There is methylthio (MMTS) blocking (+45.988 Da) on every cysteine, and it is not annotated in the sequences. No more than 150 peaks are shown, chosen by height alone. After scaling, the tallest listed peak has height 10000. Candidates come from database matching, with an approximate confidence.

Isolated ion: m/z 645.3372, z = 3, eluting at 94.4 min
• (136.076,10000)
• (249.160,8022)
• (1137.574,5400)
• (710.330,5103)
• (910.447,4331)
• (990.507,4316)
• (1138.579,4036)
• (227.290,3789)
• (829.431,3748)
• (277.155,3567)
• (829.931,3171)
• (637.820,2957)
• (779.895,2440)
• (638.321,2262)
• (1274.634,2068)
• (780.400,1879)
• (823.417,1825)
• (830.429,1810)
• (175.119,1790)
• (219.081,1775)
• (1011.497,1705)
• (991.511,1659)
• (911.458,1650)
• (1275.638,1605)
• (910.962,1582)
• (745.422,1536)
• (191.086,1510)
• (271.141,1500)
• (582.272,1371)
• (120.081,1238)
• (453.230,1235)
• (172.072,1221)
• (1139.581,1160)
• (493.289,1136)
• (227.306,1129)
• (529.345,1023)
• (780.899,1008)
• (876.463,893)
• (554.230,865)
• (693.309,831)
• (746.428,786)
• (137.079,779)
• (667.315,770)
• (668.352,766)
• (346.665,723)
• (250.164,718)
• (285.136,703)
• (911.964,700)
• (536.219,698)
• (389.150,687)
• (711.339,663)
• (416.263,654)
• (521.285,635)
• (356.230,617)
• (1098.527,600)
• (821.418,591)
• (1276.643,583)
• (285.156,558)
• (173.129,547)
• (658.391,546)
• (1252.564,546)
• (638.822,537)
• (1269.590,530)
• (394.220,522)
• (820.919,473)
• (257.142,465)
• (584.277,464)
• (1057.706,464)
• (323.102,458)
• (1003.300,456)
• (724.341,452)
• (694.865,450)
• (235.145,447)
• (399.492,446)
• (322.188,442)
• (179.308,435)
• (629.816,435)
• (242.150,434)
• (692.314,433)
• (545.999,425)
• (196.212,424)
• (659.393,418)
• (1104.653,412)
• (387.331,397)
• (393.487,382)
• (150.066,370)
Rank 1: LYVGNLHFNMSELQLR, probability 0.99
Molecular formula: C87H136N24O24S; Intensity explained: 69%; Cleavages seen: 12 of 15; Order not fixed by the main ion series: G4-L6, Q14-L15
Peak annotations:
136.076,immonium Y
249.160,a2
1137.574,y9
990.507,y8
1138.579,y9 M+1
829.431,y14(2+)
277.155,b2
829.931,y14(2+) M+1
637.820,y10(2+)
779.895,y13(2+)
638.321,y10(2+) M+1
1274.634,y10
780.400,y13(2+) M+1
830.429,y14(2+) M+2
175.119,y1
219.081,int MS
991.511,y8 M+1
911.458,y15(2+) M+1
1275.638,y10 M+1
910.962,y15(2+)
745.422,y6
191.086,int MS-CO
271.141,int VGN
120.081,immonium F
172.072,int GN
1139.581,y9 M+2
529.345,y4
780.899,y13(2+) M+2
876.463,y7
746.428,y6 M+1
137.079,immonium Y M+1
250.164,a2 M+1
285.136,int HF
911.964,y15(2+) M+2
416.263,y3
821.418,y14-NH3(2+) M+1
1276.643,y10 M+2
285.156,int GNL
658.391,y5
638.822,y10(2+) M+2
820.919,y14-NH3(2+)
257.142,int HF-CO
242.150,int LQ
659.393,y5 M+1

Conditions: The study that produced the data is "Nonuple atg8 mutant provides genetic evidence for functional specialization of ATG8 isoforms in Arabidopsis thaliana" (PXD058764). Species of origin: Arabidopsis thaliana. Conditions of this sample: strain: Col-0; material: seedlings, 7-day-old; extract: streptavidin pull-down of biotinylated proteins, on-bead trypsin digest. Proteins were proteolysed with trypsin. Note that the data were acquired on Orbitrap Exploris 480 with HCD fragmentation.